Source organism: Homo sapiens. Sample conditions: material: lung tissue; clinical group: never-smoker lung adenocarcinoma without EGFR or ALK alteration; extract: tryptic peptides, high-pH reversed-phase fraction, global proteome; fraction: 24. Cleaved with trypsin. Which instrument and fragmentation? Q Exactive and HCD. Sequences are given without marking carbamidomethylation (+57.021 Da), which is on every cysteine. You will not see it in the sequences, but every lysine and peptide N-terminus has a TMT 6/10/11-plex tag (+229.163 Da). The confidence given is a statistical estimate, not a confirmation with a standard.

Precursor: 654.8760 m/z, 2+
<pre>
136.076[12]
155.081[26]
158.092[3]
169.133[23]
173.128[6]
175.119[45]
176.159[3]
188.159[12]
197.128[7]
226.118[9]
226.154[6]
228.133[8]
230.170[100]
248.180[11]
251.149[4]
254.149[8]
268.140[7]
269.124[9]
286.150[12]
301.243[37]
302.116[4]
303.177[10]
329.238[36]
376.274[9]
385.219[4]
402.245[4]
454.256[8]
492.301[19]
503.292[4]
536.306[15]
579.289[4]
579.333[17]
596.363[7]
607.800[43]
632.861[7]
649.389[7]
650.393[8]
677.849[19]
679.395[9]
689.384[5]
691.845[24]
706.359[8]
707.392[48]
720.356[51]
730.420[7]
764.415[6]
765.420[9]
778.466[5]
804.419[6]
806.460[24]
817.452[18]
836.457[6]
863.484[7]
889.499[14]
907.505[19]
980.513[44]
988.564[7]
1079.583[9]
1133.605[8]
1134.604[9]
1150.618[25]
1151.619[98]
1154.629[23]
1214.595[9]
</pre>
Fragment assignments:
- 230.170: tag ion
- 707.392: b4
- 175.119: y1
- 980.513: y8
- 301.243: a1
- 329.238: b1
- 806.460: b5
- 907.505: b6
- 492.301: b2
- 817.452: y7
- 579.333: b3
- 889.499: b6-H2O
- 286.150: y2-NH3
- 136.076: immonium Y
- 303.177: y2
- 679.395: a4
- 988.564: b7-H2O
- 730.420: y6
- 689.384: b4-H2O
- 778.466: a5
- 503.292: y4
- 402.245: y3
- 385.219: y3-NH3
- 158.092: y1-NH3
Peptide matches: {"VYSQVTVQR": "near certain"}
Chemical formula: C55[13C]4H98N15[15N]O17
Calculated monoisotopic mass: 1307.7400 Da
Bond coverage: 8 of 8
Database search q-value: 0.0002
Taxon: Homo sapiens
Observed mass: 1307.737 Da